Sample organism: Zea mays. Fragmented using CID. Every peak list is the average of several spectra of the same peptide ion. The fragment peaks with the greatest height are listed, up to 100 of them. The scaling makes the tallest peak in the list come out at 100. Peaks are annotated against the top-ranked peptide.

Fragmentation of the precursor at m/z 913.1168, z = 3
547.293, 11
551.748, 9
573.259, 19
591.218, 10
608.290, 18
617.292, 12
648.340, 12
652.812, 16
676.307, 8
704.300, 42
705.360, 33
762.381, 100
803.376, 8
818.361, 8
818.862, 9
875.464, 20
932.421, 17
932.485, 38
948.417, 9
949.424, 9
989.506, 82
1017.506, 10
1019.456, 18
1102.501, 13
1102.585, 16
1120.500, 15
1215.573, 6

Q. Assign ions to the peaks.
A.
762.38  y7
989.51  y10
704.30  b6
932.49  y9
705.36  y6
875.46  y8
573.26  b5
1019.46  b9
1102.59  y11
1120.50  b10
648.34  y5
547.29  y4
1017.51  y20++
949.42  b8 iso1
948.42  b8
676.31  a6
1215.57  b11-H2O

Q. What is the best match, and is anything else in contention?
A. VAIC[Carbamidomethyl]EMPFATIASDELGGLGGTC[Carbamidomethyl]VLR
Estimated confidence: very strong, 99%

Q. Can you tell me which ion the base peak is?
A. The signal at m/z 762.381 corresponds to y7, namely the last 7 residues (GGTCVLR), charge 1+.

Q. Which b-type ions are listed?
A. b5, b6, b8, b9 and b10.